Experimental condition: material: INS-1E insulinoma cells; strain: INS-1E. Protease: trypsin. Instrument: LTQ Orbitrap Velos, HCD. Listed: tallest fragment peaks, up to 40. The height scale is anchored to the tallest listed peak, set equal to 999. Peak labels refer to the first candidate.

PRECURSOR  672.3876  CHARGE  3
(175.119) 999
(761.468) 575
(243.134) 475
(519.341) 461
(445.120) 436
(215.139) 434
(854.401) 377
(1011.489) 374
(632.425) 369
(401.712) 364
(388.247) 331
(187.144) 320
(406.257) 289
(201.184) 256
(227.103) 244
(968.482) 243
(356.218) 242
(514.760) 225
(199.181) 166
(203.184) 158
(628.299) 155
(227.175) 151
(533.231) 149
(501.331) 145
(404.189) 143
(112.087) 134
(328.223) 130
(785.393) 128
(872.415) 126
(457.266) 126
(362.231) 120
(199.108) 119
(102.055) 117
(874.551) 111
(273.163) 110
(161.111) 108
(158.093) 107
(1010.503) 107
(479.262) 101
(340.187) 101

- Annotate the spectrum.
  175.12 (y1), 404.19 (y3), 533.23 (y4), 401.71 (y6^2), 514.76 (y8^2), 406.26 (b1), 519.34 (b2), 632.43 (b3), 761.47 (b4), 874.55 (b5), 158.09 (y1-17), 785.39 (y6-17), 1010.50 (y8-18), 1011.49 (y8-17), 501.33 (b2-18), 199.11 (internal-PE-28), 199.18 (internal-LL-28), 215.14 (internal-LE-28), 227.10 (internal-PE), 227.18 (internal-LL), 243.13 (internal-LE), 340.19 (internal-IPE), 356.22 (internal-LLE), 102.06 (imm E), 112.09 (imm R-17)

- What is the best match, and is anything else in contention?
  1. [iTRAQ8plex]-TLLELIPELRENDR (0.99)

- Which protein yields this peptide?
  Leucine-rich PPR motif-containing protein, mitochondrial (Lrpprc, Q5SGE0, Rattus norvegicus), residues 1304 to 1317.